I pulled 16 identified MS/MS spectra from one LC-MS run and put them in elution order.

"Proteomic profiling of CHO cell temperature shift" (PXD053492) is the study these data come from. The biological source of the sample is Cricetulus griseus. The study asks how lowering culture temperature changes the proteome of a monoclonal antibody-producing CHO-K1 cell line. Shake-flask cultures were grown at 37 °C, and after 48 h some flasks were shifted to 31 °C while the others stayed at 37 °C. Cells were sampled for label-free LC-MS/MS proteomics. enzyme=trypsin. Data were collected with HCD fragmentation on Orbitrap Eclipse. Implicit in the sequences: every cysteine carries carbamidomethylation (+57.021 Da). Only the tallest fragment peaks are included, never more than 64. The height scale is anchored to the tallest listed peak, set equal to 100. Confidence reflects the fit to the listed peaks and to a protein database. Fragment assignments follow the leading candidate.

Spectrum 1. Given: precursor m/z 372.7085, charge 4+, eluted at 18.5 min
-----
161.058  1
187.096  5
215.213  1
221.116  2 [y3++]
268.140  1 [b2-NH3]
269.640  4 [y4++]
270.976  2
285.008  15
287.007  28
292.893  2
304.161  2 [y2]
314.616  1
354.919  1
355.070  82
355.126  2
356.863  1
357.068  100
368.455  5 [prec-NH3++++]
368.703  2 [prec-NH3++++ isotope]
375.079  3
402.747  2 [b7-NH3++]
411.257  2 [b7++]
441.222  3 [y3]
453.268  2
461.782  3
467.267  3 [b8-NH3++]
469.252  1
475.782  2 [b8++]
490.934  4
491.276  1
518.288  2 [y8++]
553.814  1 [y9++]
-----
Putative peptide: QRPAVIREPHER
Reliability: 0.90
Intensity explained: 11%

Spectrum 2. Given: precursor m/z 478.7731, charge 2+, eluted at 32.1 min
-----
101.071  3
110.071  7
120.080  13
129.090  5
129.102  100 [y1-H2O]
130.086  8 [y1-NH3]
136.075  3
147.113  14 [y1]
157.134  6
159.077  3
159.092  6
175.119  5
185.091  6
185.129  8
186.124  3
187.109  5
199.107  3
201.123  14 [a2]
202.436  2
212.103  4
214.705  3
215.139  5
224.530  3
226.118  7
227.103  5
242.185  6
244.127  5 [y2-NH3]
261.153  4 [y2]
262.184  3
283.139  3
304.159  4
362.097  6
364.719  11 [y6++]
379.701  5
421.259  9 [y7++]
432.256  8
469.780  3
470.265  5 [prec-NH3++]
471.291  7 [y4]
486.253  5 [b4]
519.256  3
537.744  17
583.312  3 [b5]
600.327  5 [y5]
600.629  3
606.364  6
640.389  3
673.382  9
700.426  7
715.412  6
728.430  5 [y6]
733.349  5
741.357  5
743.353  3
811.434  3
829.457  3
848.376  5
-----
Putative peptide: DLKEPLNK
Reliability: 0.99
Intensity explained: 47%

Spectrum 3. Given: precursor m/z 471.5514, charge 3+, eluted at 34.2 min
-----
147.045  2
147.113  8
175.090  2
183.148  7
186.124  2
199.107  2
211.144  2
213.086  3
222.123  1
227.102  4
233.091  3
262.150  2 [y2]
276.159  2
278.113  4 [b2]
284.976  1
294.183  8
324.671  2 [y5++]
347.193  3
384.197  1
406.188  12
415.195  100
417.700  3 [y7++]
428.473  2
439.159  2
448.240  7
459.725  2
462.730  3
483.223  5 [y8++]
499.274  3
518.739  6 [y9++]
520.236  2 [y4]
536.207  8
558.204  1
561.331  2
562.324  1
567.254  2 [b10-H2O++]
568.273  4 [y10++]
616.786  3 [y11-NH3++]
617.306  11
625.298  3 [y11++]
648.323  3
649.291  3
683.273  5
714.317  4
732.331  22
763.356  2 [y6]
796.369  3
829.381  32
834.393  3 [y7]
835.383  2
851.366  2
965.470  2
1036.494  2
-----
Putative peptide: YNVAMADKEESR
Reliability: 0.90
Intensity explained: 13%
Probable co-eluting peptide: LPDGHEFK (2+), giving 147.113 = y1 | 211.144 = b2 | 294.183 = y2 | 617.306 = y5 | 649.291 = b6 | 732.331 = y6 | 829.381 = y7

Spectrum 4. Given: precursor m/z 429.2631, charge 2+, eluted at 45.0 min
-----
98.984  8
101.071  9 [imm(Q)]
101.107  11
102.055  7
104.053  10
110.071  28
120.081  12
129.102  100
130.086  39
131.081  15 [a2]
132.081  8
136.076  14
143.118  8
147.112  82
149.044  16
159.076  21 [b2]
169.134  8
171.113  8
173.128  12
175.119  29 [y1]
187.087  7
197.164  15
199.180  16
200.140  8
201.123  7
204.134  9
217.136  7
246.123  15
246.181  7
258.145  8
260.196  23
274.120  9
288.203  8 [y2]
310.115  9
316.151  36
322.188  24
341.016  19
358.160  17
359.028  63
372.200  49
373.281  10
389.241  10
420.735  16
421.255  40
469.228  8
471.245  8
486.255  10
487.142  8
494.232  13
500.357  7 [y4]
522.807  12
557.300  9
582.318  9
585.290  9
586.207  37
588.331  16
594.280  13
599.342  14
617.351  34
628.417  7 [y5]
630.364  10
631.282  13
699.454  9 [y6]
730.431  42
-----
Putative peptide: SAAQIVIR
Reliability: 0.90
Intensity explained: 9%

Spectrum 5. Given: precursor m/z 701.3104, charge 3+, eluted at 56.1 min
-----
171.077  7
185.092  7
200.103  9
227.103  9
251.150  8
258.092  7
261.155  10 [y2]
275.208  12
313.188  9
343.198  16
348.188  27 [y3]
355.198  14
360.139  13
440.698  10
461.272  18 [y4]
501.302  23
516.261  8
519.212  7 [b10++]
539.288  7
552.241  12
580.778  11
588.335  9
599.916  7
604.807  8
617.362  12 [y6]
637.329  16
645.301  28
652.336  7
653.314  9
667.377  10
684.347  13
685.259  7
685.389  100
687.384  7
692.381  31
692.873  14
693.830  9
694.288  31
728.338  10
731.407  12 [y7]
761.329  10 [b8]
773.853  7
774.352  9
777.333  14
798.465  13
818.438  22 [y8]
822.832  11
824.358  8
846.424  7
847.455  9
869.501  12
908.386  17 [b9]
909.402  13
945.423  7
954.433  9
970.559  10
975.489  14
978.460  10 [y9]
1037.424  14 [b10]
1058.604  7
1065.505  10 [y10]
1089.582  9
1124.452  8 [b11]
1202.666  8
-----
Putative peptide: SSSAHFSGFESCSNGVISNK
Reliability: 0.99
Intensity explained: 21%

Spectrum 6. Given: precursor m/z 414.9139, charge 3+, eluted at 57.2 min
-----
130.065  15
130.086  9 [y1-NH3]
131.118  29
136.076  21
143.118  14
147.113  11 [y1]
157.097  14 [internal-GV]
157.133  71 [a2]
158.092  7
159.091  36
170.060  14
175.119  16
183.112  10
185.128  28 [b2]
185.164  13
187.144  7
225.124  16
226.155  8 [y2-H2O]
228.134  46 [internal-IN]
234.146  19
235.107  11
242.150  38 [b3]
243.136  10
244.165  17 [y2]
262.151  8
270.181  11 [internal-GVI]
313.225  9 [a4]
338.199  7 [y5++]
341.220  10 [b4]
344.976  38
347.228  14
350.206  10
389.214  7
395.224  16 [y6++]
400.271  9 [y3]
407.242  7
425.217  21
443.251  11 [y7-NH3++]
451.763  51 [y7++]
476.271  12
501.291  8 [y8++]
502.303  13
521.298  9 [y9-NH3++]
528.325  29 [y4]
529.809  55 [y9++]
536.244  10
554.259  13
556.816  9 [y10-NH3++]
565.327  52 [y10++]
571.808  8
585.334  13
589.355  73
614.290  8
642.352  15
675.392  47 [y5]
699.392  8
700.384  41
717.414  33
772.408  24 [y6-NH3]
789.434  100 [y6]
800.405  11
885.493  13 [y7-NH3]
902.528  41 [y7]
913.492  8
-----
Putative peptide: LAGVINFQRPK
Reliability: 0.99
Intensity explained: 55%

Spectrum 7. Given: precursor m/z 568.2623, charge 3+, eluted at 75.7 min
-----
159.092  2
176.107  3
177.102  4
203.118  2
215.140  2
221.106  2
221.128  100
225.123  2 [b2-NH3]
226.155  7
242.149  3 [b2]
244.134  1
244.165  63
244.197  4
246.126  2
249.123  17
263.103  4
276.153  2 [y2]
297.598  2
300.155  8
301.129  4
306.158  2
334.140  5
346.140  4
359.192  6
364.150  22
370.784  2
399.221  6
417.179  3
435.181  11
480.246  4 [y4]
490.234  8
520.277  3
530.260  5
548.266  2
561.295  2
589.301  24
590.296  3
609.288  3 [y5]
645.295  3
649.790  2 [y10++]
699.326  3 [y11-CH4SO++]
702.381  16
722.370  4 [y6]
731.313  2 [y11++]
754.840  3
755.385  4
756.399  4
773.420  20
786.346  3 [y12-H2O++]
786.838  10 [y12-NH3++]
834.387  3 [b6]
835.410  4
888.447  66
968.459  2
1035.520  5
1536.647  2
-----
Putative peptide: IQYHEYM[Oxidation]LEGFEK
Reliability: 0.90
Intensity explained: 8%
Probable co-eluting peptide: TFDAIVMDPK (2+), giving 244.165 = y2 | 249.123 = b2 | 359.192 = y3 | 364.150 = b3 | 490.234 = y4 | 589.301 = y5 | 702.381 = y6 | 773.420 = y7 | 888.447 = y8 | 1035.520 = y9

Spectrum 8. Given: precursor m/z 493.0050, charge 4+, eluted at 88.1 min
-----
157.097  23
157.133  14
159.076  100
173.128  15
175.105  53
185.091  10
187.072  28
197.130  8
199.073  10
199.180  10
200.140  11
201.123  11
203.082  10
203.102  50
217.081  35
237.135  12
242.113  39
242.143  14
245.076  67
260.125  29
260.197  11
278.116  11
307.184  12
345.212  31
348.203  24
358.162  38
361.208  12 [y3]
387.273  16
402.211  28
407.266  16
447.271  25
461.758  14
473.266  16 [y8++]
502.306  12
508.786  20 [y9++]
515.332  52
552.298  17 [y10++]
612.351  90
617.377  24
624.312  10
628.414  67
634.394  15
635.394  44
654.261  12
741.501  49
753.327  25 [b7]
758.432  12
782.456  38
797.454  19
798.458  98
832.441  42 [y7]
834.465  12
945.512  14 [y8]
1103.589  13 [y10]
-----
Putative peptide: VDGHSWALSAIDDLKVDK
Reliability: 0.90
Intensity explained: 11%
Probable co-eluting peptide: DELLQVLR (2+), giving 245.076 = b2 | 358.162 = b3 | 387.273 = y3 | 515.332 = y4 | 628.414 = y5 | 741.501 = y6

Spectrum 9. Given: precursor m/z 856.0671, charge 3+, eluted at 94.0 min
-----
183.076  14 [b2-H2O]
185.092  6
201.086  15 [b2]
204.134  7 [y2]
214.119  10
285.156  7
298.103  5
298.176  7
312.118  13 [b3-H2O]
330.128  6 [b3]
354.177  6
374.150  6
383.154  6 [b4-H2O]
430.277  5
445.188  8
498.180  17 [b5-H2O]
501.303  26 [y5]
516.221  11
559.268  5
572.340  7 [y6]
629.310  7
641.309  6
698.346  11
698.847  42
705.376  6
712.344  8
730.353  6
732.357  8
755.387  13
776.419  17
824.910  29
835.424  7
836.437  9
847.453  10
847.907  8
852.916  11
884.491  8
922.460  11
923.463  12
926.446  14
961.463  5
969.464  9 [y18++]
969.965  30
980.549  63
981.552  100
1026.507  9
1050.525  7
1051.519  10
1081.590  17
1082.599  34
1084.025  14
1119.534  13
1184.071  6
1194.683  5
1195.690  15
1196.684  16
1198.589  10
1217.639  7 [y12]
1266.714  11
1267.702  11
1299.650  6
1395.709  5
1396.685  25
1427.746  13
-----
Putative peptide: EAEADLSFDSFHSTQTDLAPSLGK
Reliability: 0.90
Intensity explained: 15%
Probable co-eluting peptide: AAAACALTPGPLADLAAR (2+), giving 214.119 = b3 | 285.156 = b4 | 430.277 = y4 | 445.188 = b5 | 516.221 = b6 | 629.310 = b7 | 730.353 = b8 | 980.549 = y10 | 1194.683 = y12

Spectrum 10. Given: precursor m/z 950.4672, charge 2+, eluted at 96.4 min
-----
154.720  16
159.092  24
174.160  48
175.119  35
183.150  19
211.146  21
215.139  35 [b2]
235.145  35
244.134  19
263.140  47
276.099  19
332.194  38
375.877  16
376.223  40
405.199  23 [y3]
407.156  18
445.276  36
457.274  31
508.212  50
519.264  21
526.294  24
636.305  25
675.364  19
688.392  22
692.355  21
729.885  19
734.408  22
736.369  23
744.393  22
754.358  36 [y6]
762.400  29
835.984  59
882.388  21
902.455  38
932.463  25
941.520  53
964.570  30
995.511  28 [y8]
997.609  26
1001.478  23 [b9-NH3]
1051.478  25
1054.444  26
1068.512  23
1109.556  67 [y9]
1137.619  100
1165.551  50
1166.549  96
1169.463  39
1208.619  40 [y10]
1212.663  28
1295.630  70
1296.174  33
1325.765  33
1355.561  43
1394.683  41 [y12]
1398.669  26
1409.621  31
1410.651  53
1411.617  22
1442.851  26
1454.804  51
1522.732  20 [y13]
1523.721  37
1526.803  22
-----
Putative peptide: LTYQDAVNLQSYVEEK
Reliability: 0.90
Intensity explained: 15%

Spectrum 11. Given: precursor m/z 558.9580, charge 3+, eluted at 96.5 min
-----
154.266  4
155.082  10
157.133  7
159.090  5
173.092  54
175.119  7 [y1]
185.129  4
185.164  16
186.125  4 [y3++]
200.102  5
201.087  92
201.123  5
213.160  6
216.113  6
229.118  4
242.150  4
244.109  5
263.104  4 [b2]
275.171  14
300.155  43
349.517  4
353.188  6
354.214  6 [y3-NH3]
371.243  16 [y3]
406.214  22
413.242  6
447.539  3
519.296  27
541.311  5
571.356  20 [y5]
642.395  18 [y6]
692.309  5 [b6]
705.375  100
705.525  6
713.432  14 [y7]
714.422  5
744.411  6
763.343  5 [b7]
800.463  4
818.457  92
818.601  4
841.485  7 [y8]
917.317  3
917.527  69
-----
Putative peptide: FDGIMQAAQAASIPVR
Reliability: 0.90
Intensity explained: 14%
Probable co-eluting peptide: AEVLWLMGAK (2+), giving 201.087 = b2 | 275.171 = y3 | 300.155 = b3 | 406.214 = y4 | 413.242 = b4 | 519.296 = y5 | 705.375 = y6 | 818.457 = y7 | 917.527 = y8

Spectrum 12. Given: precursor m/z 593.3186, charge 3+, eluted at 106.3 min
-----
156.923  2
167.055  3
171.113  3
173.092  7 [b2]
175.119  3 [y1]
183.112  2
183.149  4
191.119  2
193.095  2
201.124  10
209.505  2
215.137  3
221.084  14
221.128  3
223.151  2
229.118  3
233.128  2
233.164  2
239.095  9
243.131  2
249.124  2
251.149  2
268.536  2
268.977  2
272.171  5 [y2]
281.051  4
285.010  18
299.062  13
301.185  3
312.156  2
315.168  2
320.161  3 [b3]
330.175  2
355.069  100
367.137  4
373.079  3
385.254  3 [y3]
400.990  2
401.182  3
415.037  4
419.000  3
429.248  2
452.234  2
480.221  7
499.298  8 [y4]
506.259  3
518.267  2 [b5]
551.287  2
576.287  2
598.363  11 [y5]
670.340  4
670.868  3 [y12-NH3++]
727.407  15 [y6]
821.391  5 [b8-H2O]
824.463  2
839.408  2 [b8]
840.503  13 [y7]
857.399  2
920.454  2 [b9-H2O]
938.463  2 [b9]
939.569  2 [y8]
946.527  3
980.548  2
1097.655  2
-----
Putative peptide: TAFTPYGTVLEVNIPR
Reliability: 0.99
Intensity explained: 24%

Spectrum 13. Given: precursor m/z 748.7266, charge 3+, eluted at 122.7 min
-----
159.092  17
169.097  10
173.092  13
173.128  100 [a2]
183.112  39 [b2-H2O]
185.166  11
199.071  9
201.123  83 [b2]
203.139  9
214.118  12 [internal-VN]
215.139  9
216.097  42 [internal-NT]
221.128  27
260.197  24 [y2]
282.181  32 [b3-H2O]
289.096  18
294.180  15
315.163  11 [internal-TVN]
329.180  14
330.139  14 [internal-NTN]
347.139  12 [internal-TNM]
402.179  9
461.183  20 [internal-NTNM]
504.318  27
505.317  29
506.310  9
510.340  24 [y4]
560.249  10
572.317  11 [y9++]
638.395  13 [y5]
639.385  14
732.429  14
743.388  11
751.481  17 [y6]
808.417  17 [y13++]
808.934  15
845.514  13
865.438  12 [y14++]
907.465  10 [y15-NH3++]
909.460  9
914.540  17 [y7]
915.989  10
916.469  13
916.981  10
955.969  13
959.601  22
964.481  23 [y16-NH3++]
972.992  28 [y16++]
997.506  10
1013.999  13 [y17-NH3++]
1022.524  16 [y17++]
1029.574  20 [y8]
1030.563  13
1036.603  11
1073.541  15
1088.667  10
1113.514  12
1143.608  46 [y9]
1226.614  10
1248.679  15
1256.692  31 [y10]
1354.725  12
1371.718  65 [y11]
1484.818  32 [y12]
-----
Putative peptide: VTVNTNMIDLNDYLQHILK
Reliability: 0.99
Intensity explained: 61%

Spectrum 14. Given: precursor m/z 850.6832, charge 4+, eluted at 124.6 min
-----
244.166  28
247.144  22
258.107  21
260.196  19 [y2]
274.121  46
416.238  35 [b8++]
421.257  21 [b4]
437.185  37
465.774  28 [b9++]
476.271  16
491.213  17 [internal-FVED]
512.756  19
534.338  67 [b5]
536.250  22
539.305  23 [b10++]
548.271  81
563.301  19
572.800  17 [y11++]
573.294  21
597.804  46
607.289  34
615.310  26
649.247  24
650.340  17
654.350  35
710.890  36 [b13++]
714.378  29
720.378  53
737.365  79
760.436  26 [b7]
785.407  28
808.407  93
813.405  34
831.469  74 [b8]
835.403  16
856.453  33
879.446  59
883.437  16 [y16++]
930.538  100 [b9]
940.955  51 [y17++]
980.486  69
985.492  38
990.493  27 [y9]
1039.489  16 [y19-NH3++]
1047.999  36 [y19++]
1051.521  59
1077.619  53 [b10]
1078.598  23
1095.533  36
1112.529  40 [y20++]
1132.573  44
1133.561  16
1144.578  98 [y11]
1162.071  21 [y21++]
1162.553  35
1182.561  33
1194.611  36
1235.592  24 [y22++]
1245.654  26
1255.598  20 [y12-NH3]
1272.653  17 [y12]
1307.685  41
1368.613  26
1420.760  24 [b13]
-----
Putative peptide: IHLGIPEAVFVEDVDSFMKQPGNETADTVLK
Reliability: 0.99
Intensity explained: 39%
Probable co-eluting peptide: LCYVALDFEQEMATAASSSSLEK (3+), giving 274.121 = b2 | 437.185 = b3 | 476.271 = y4 | 536.250 = b4 | 563.301 = y5 | 607.289 = b5 | 720.378 = b6 | 737.365 = y7 | 808.407 = y8 | 835.403 = b7 | 879.446 = y9 | 980.486 = y10 | 1051.521 = y11 | 1182.561 = y12 | 1368.613 = b11

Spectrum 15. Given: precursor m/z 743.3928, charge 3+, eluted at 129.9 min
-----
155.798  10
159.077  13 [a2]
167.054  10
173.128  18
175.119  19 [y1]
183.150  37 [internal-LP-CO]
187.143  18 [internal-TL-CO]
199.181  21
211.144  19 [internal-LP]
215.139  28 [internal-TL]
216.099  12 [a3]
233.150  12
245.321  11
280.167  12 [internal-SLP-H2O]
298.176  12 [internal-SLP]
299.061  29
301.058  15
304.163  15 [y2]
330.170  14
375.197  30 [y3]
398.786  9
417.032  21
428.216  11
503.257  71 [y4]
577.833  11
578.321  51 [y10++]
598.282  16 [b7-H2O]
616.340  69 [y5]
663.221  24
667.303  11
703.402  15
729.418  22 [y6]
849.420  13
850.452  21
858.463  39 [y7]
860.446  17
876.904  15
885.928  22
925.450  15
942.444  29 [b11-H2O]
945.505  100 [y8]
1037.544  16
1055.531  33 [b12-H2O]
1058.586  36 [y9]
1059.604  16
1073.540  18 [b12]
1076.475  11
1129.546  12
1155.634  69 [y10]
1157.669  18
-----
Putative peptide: GEGTGTLGSISLPLSELLQAER
Reliability: 0.90
Intensity explained: 65%

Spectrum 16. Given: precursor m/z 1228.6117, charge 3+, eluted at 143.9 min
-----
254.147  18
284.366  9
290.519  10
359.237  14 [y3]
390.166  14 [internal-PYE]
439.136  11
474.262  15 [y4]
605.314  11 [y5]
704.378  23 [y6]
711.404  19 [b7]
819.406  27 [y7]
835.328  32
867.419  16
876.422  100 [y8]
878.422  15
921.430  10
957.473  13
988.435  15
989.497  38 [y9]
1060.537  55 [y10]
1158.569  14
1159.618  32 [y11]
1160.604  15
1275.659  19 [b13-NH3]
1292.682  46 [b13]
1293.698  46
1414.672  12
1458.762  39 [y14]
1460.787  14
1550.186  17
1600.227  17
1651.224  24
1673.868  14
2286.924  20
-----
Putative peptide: VAVVNLDPANEGLPYECAVDVGELVALGDVMDALR
Reliability: 0.90
Intensity explained: 57%